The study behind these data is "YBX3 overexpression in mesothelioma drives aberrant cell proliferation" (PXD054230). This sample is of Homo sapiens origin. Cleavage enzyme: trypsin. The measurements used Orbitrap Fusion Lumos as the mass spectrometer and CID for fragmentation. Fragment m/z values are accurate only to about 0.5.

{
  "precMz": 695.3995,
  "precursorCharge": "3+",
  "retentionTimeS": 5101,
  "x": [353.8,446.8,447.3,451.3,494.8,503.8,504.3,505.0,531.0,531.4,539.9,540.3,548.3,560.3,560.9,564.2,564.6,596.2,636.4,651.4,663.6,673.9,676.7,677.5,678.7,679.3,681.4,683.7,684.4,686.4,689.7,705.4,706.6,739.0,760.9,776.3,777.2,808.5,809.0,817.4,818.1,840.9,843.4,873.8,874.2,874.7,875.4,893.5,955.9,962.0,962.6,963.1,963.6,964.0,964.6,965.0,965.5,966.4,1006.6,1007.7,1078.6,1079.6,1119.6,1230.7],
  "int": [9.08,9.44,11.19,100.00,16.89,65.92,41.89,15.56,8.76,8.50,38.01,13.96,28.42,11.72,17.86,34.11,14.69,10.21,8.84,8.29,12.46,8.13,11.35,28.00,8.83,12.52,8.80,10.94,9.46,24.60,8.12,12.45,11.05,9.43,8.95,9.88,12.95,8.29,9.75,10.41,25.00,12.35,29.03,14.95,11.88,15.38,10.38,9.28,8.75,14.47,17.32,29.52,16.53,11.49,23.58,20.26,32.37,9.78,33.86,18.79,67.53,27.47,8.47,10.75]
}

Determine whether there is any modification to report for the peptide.
Yes, the peptide bears a TMTpro tag on the N-terminus and a TMTpro tag on K14.

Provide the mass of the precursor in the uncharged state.
2083.177 Da, obtained as 3 × (m/z − 1.00728).

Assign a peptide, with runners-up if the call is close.
[TMTpro]-IQSFLGGAPTEDLK[TMTpro]
P(correct): 0.99
Not ruled out: -

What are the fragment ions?
451.3 = y1; 564.2 = y2; 808.5 = y4; 1006.6 = y6; 893.5 = b5; 504.3 = b7^2+; 1078.6 = b8; 540.3 = b8^2+; 817.4 = b13^2+; 760.9 = b12^2+ or y12-H2O^2+; 689.7 = precursor-H2O^3+; 1007.7 = y6 13C; 1079.6 = b8 13C